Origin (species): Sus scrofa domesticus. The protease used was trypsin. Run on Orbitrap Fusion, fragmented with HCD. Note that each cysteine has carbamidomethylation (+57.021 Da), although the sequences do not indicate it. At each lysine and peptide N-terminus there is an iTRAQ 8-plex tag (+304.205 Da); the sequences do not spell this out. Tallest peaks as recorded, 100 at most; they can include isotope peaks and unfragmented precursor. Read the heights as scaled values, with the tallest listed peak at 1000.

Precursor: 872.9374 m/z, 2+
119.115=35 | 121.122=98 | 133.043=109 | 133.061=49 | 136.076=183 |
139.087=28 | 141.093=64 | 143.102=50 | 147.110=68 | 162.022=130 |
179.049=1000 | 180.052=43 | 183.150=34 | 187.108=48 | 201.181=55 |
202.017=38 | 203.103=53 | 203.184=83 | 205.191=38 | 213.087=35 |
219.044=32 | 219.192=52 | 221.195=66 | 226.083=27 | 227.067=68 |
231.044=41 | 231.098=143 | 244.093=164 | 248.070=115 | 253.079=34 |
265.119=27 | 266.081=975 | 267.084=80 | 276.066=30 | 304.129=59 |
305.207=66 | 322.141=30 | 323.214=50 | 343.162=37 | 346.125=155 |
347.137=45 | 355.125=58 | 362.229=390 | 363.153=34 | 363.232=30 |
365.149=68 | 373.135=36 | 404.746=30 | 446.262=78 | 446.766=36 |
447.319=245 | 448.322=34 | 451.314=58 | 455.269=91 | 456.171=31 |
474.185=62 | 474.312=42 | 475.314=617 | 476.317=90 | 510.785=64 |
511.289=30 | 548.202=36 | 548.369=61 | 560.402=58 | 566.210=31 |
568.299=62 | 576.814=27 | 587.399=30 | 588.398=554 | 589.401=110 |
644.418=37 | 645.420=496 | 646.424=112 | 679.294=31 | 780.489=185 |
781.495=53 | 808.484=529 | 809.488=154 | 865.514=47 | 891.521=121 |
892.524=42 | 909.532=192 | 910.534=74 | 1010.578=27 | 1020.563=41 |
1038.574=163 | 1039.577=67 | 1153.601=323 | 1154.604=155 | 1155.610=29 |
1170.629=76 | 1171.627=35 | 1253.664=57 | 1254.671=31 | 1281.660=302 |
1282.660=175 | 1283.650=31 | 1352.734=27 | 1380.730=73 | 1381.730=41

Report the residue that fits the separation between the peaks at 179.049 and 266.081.
Subtraction gives 87.032, which matches the residue mass of serine (S) (87.032).

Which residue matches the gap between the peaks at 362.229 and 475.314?
The observed gap, 113.085, agrees with the residue mass of leucine or isoleucine (L/I), 113.084.

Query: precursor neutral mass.
Taking the proton mass 1.00728 off the m/z and then multiplying by 2 gives 1743.860 Da.

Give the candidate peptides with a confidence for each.
GILGYTEDQVVSC, probability 99%

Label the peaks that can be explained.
[(179.05, "y(1)"), (266.08, "y(2)"), (365.15, "y(3)"), (362.23, "b(1)"), (475.31, "b(2)"), (588.40, "b(3)"), (645.42, "b(4)"), (808.48, "b(5)"), (909.53, "b(6)"), (1038.57, "b(7)"), (1153.60, "b(8)"), (1281.66, "b(9)"), (1380.73, "b(10)"), (248.07, "y(2)-H2O"), (347.14, "y(3)-H2O"), (891.52, "b(6)-H2O"), (1020.56, "b(7)-H2O"), (447.32, "a(2)"), (560.40, "a(3)"), (780.49, "a(5)"), (1010.58, "a(7)"), (1253.66, "a(9)"), (1352.73, "a(10)"), (187.11, "int VS"), (203.10, "int TE-CO"), (213.09, "int TE-H2O"), (231.10, "int TE"), (244.09, "int DQ"), (265.12, "int YT"), (304.13, "int GYT-H2O"), (322.14, "int GYT"), (343.16, "int DQV"), (346.13, "int TED"), (355.13, "int EDQ-H2O"), (373.14, "int EDQ"), (474.19, "int TEDQ"), (133.04, "imm C(cam)"), (136.08, "imm Y"), (119.12, "tag reporter"), (121.12, "tag reporter"), (180.05, "y(1) 13C"), (267.08, "y(2) 13C"), (363.23, "b(1) 13C"), (448.32, "a(2) 13C"), (476.32, "b(2) 13C"), (589.40, "b(3) 13C"), (646.42, "b(4) 13C"), (781.50, "a(5) 13C"), (809.49, "b(5) 13C"), (892.52, "b(6)-H2O 13C"), (910.53, "b(6) 13C"), (1039.58, "b(7) 13C"), (1154.60, "b(8) 13C"), (1155.61, "b(8) 13C2"), (1254.67, "a(9) 13C"), (1282.66, "b(9) 13C"), (1381.73, "b(10) 13C")]

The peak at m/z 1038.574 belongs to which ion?
That peak, m/z 1038.574, is b(7): the first 7 residues (GILGYTE), charge 1+.

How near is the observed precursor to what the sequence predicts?
We calculate m/z 872.9401, so the error is -3.1 ppm.